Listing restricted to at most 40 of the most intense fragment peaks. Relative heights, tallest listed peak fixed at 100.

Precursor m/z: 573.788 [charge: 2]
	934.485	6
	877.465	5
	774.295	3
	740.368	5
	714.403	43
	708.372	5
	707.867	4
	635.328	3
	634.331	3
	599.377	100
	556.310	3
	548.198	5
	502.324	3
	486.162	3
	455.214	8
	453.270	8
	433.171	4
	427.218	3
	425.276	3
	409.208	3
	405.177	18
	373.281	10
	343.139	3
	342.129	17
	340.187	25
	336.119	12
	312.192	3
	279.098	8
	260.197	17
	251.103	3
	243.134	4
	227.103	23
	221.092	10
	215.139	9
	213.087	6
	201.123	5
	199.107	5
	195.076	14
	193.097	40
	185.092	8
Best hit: (pyro)-QTGYDPEILK - 99%
PTMs: cyclisation to pyroglutamate on the N-terminus; Chemical formula: C52H79N11O18; Backbone bonds with an ion: 7 of 9; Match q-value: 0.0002; Protein match: ATP-dependent Clp protease ATP-binding subunit ClpX (clpX, Q8KFC3); Protein positions: 296-305; Organism: Chlorobaculum tepidum; Observed mass: 1145.561 Da
Ion assignments:
y5: 599.377
y6: 714.403
internal GY-CO: 193.097
internal PEI: 340.187
internal PE: 227.103
a4: 405.177
y2: 260.197
internal DPE: 342.129
b2-H2O: 195.076
internal GYD: 336.119
y3: 373.281
internal GY: 221.092
internal EI-CO: 215.139
internal DPEI: 455.214
internal PEIL: 453.270
a2: 185.092
internal YD: 279.098
b2: 213.087
y8: 934.485
internal PE-CO: 199.107
b5: 548.198
y7: 877.465
b4: 433.171
internal EI: 243.134
internal YD-CO: 251.103
y4: 502.324
b7: 774.295

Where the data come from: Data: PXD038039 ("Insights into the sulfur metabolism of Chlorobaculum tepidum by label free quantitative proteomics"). Derived from Chlorobaculum tepidum TLS. The sample: material: extracellular sulfur globules; time: 40 hours post incubation. Digestion of the proteins employed trypsin. Ion dissociation was performed by HCD.